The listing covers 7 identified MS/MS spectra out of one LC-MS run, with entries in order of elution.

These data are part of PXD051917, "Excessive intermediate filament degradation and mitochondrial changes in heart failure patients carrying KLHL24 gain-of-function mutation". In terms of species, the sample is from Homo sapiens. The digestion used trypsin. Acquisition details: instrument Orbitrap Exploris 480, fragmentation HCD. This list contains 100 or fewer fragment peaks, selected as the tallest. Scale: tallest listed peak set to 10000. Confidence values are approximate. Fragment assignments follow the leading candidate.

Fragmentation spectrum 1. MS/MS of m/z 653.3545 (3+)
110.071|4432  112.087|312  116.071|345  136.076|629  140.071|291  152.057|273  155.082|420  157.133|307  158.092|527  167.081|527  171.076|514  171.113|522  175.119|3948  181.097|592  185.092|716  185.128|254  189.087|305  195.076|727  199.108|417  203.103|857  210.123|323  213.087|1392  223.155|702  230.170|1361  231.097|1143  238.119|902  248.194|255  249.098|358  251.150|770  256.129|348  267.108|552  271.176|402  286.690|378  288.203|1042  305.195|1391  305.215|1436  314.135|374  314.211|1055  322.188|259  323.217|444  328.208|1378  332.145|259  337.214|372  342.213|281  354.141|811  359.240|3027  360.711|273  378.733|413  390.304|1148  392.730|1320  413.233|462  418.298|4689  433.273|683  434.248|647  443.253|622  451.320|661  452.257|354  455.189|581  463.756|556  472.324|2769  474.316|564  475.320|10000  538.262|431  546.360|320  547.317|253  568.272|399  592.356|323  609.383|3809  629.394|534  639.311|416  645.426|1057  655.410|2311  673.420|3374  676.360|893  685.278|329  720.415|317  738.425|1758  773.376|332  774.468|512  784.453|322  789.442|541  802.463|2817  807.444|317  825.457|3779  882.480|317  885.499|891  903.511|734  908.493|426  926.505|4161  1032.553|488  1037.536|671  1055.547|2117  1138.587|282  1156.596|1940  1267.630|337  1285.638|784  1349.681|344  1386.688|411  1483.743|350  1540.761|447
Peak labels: [(175.12, "y1"), (288.20, "y2"), (359.24, "y3"), (472.32, "y4"), (609.38, "y5"), (305.20, "y5++"), (738.43, "y6"), (825.46, "y7"), (413.23, "y7++"), (926.51, "y8"), (463.76, "y8++"), (1055.55, "y9"), (1156.60, "y10"), (1285.64, "y11"), (1386.69, "y12"), (1483.74, "y13"), (1540.76, "y14"), (418.30, "b1"), (475.32, "b2"), (673.42, "b4"), (802.46, "b5"), (903.51, "b6"), (1032.55, "b7"), (1349.68, "b10"), (158.09, "y1-NH3"), (271.18, "y2-NH3"), (342.21, "y3-NH3"), (592.36, "y5-NH3"), (720.42, "y6-H2O"), (360.71, "y6-H2O++"), (807.44, "y7-H2O"), (908.49, "y8-H2O"), (1037.54, "y9-H2O"), (1138.59, "y10-H2O"), (1267.63, "y11-H2O"), (655.41, "b4-H2O"), (784.45, "b5-H2O"), (885.50, "b6-H2O"), (390.30, "a1"), (645.43, "a4"), (774.47, "a5"), (155.08, "GP internal"), (157.13, "IA-CO internal"), (171.08, "TS-H2O internal"), (171.11, "PT-CO internal"), (181.10, "PT-H2O internal"), (185.13, "IA internal"), (189.09, "TS internal"), (199.11, "PT internal"), (203.10, "TE-CO internal"), (213.09, "TE-H2O internal"), (223.16, "HI-CO internal"), (231.10, "TE internal"), (238.12, "GPT-H2O internal"), (249.10, "EH-H2O internal"), (251.15, "HI internal"), (256.13, "GPT internal"), (267.11, "EH internal"), (314.14, "TET-H2O internal"), (322.19, "HIA internal"), (332.15, "TET internal"), (354.14, "SEH internal"), (455.19, "TSEH internal"), (110.07, "H immonium"), (112.09, "R-NH3 immonium"), (305.22, "tag ion")]
Leading candidate: [+304.2071]-LGPTETETSEHIAIR
Probability correct: 0.99
Precursor error: -1.2 ppm
Backbone bonds with an ion: 14 of 14
Protein match: Synemin (SYNM, O15061)
Taxon: Homo sapiens
Observed mass: 1957.042 Da

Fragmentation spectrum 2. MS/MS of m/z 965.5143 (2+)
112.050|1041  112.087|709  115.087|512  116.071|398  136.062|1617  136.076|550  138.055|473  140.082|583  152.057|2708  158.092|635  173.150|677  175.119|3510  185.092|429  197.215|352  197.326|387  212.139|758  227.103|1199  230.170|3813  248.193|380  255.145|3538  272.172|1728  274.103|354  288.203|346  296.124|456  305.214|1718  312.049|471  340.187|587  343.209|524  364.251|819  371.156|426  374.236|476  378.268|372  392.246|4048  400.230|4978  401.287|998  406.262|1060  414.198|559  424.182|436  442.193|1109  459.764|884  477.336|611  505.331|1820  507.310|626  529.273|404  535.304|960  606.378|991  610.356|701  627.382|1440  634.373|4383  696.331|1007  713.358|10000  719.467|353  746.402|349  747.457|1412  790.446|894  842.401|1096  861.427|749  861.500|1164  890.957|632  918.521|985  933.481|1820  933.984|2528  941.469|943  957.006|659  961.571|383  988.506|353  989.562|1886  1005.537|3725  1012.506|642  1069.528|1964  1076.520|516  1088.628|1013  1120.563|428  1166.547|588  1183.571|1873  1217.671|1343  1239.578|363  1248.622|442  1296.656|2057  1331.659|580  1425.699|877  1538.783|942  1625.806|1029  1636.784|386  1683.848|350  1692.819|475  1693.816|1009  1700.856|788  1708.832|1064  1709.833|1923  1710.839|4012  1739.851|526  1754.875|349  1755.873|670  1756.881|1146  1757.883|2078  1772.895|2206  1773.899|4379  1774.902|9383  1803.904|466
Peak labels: [(175.12, "y1"), (272.17, "y2"), (343.21, "y3"), (400.23, "y4"), (529.27, "y5"), (713.36, "y7"), (842.40, "y8"), (941.47, "y9"), (1012.51, "y10"), (1069.53, "y11"), (1183.57, "y12"), (1296.66, "y13"), (1425.70, "y14"), (1538.78, "y15"), (392.25, "b1"), (505.33, "b2"), (634.37, "b3"), (747.46, "b4"), (861.50, "b5"), (918.52, "b6"), (989.56, "b7"), (1088.63, "b8"), (1217.67, "b9"), (158.09, "y1-NH3"), (255.15, "y2-NH3"), (696.33, "y7-NH3"), (1166.55, "y12-NH3"), (364.25, "a1"), (477.34, "a2"), (606.38, "a3"), (719.47, "a4"), (957.01, "p-NH3++"), (185.09, "PS internal"), (227.10, "EP internal"), (274.10, "SEG internal"), (371.16, "PSEG internal"), (414.20, "ELNG internal"), (442.19, "PSEGA internal"), (112.09, "R-NH3 immonium"), (305.21, "tag ion")]
Leading candidate: [+304.2071]-SLELNGAVEPSEGAPR
Probability correct: 0.99
Precursor error: +0.6 ppm
Backbone bonds with an ion: 14 of 15
Protein match: Striatin-4 (STRN4, Q9NRL3)
Taxon: Homo sapiens
Observed mass: 1929.014 Da

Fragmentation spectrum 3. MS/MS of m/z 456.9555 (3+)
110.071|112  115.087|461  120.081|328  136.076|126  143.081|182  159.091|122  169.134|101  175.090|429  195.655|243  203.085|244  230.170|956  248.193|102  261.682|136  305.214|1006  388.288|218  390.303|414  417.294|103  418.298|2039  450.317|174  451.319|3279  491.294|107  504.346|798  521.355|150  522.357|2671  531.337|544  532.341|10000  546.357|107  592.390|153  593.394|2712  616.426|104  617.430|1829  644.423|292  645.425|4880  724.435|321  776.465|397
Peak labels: [(451.32, "y1"), (522.36, "y2"), (261.68, "y2++"), (593.39, "y3"), (724.44, "y4"), (418.30, "b1"), (532.34, "b2"), (645.43, "b3"), (776.47, "b4"), (390.30, "a1"), (504.35, "a2"), (617.43, "a3"), (115.09, "AA-CO internal"), (143.08, "AA internal"), (175.09, "MA-CO internal"), (203.09, "MA internal"), (305.21, "tag ion")]
Leading candidate: [+304.2071]-LNIMAAK[+304.2071]
Probability correct: 0.99
Precursor error: -0.7 ppm
Backbone bonds with an ion: 6 of 6
Protein match: Catenin alpha-1 (CTNNA1, P35221)
Taxon: Homo sapiens
Observed mass: 1367.845 Da

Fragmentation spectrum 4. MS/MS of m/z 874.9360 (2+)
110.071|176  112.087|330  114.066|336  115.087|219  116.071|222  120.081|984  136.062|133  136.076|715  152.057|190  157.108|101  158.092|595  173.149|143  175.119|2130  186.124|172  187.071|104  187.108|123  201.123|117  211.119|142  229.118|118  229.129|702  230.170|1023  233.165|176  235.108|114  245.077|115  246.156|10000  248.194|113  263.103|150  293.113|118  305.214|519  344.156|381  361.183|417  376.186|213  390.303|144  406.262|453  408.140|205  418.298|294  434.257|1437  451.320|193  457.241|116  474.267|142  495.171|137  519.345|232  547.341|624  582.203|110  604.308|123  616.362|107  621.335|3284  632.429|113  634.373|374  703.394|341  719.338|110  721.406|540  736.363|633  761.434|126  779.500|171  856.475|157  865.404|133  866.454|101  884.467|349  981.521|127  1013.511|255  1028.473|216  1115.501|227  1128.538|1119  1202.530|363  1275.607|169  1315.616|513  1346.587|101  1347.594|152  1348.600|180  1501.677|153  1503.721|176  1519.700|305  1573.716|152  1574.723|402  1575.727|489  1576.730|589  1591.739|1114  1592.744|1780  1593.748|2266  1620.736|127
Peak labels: [(175.12, "y1"), (246.16, "y2"), (361.18, "y3"), (474.27, "y4"), (621.34, "y5"), (736.36, "y6"), (865.40, "y7"), (1028.47, "y8"), (1115.50, "y9"), (1202.53, "y10"), (1315.62, "y11"), (434.26, "b1"), (547.34, "b2"), (634.37, "b3"), (721.41, "b4"), (884.47, "b5"), (1013.51, "b6"), (1128.54, "b7"), (1275.61, "b8"), (1503.72, "b10"), (157.11, "y1-H2O"), (158.09, "y1-NH3"), (229.13, "y2-NH3"), (344.16, "y3-NH3"), (457.24, "y4-NH3"), (604.31, "y5-NH3"), (719.34, "y6-NH3"), (616.36, "b3-H2O"), (703.39, "b4-H2O"), (866.45, "b5-H2O"), (406.26, "a1"), (519.35, "a2"), (856.48, "a5"), (187.07, "DA internal"), (201.12, "LS internal"), (229.12, "LD internal"), (235.11, "DF-CO internal"), (245.08, "ED internal"), (263.10, "DF internal"), (293.11, "YE internal"), (376.19, "DFL internal"), (408.14, "YED internal"), (495.17, "SYED internal"), (112.09, "R-NH3 immonium"), (120.08, "F immonium"), (136.08, "Y immonium"), (305.21, "tag ion")]
Leading candidate: [+304.2071]-ELSSYEDFLDAR
Probability correct: 0.99
Precursor error: -0.9 ppm
Backbone bonds with an ion: 11 of 11
Protein match: Leucyl-cystinyl aminopeptidase (LNPEP, Q9UIQ6)
Taxon: Homo sapiens
Observed mass: 1747.857 Da

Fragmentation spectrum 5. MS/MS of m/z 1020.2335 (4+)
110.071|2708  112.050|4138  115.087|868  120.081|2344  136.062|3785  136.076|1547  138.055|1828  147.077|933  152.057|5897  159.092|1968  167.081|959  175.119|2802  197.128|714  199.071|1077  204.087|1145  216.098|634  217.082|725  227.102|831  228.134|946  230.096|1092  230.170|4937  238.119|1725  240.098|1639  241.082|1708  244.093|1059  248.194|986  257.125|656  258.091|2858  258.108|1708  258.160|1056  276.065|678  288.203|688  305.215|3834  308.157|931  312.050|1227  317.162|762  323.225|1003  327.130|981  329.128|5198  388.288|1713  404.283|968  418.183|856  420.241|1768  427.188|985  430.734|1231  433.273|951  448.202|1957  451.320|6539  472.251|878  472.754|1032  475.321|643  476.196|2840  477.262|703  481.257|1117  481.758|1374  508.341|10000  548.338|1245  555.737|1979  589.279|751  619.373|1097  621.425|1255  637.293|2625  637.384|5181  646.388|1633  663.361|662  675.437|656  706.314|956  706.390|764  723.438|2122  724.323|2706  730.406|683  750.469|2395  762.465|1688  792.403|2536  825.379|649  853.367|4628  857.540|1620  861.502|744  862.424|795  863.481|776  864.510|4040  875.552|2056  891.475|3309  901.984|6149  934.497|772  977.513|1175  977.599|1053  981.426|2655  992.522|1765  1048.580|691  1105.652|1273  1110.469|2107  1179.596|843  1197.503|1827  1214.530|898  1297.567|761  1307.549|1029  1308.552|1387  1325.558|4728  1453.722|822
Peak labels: [(451.32, "y1"), (508.34, "y2"), (637.38, "y3"), (750.47, "y4"), (864.51, "y5"), (977.60, "y6"), (1105.65, "y7"), (420.24, "b1"), (477.26, "b2"), (637.29, "b3"), (724.32, "b4"), (853.37, "b5"), (981.43, "b6"), (1110.47, "b7"), (1197.50, "b8"), (1325.56, "b9"), (619.37, "y3-H2O"), (706.31, "b4-H2O"), (1307.55, "b9-H2O"), (825.38, "a5"), (1297.57, "a9"), (228.13, "GIG internal"), (329.13, "PC[+57.0215]A internal"), (476.20, "PC[+57.0215]AF internal"), (589.28, "PC[+57.0215]AFI internal"), (120.08, "F immonium"), (305.22, "tag ion"), (1308.55, "b9-H2O isotope")]
Leading candidate: [+304.2071]-DGC[+57.0215]SEQESQPC[+57.0215]AFIGIGNSDQEMQQLNLEGK[+304.2071]
Probability correct: 0.99
Precursor error: +0.9 ppm
Backbone bonds with an ion: 16 of 30
Protein match: Recombining binding protein suppressor of hairless (RBPJ, Q06330)
Taxon: Homo sapiens
Observed mass: 4076.905 Da

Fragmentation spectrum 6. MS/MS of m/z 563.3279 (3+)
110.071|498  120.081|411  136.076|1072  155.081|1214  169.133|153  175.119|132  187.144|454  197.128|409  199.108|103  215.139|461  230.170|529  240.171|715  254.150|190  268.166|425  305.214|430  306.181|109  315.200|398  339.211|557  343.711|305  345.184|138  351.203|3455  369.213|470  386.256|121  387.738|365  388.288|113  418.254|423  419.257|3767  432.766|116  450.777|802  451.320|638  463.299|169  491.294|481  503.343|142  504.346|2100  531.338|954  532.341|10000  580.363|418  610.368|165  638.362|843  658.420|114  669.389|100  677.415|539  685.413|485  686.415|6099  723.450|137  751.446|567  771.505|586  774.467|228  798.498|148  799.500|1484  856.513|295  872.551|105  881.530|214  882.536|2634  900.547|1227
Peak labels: [(451.32, "y1"), (580.36, "y2"), (677.42, "y3"), (339.21, "y3++"), (774.47, "y4"), (387.74, "y4++"), (491.29, "b1"), (638.36, "b2"), (751.45, "b3"), (463.30, "a1"), (610.37, "a2"), (723.45, "a3"), (120.08, "F immonium"), (136.08, "Y immonium"), (305.21, "tag ion")]
Leading candidate: [+304.2071]-WFLYPPEK[+304.2071]
Probability correct: 0.90
Precursor error: -0.7 ppm
Backbone bonds with an ion: 7 of 7
Protein match: JmjC domain-containing protein 8 (JMJD8, Q96S16)
Taxon: Homo sapiens
Observed mass: 1686.962 Da

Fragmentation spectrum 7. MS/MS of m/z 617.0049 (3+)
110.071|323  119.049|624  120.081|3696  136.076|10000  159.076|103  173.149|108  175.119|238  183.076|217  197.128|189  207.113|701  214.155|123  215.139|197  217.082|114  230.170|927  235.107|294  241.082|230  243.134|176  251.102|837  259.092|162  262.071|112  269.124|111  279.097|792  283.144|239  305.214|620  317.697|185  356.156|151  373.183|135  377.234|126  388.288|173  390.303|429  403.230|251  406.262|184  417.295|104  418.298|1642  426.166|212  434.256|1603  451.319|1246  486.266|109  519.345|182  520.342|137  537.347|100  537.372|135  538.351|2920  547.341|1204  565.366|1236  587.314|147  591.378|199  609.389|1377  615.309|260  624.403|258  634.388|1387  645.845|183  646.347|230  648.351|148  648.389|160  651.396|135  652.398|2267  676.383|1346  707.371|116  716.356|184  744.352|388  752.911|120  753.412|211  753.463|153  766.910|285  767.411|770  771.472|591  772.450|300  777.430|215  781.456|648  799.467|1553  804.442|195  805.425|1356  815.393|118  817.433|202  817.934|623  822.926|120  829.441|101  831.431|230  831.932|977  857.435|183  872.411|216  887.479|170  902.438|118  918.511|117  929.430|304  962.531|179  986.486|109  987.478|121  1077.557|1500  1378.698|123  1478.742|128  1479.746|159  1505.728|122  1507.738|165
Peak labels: [(451.32, "y1"), (538.35, "y2"), (609.39, "y3"), (772.45, "y4"), (887.48, "y5"), (716.36, "y9++"), (418.30, "b1"), (565.37, "b2"), (652.40, "b3"), (799.47, "b4"), (962.53, "b5"), (1077.56, "b6"), (520.34, "y2-H2O"), (591.38, "y3-H2O"), (634.39, "b3-H2O"), (781.46, "b4-H2O"), (390.30, "a1"), (537.37, "a2"), (624.40, "a3"), (771.47, "a4"), (159.08, "AS internal"), (207.11, "FS-CO internal"), (235.11, "FS internal"), (251.10, "YD-CO internal"), (279.10, "YD internal"), (426.17, "FYD internal"), (120.08, "F immonium"), (136.08, "Y immonium"), (305.21, "tag ion")]
Leading candidate: [+304.2071]-LFSFYDYASK[+304.2071]
Probability correct: 0.99
Precursor error: -1.4 ppm
Backbone bonds with an ion: 9 of 9
Protein match: BRISC complex subunit Abraxas 2 (ABRAXAS2, Q15018)
Taxon: Homo sapiens
Observed mass: 1847.993 Da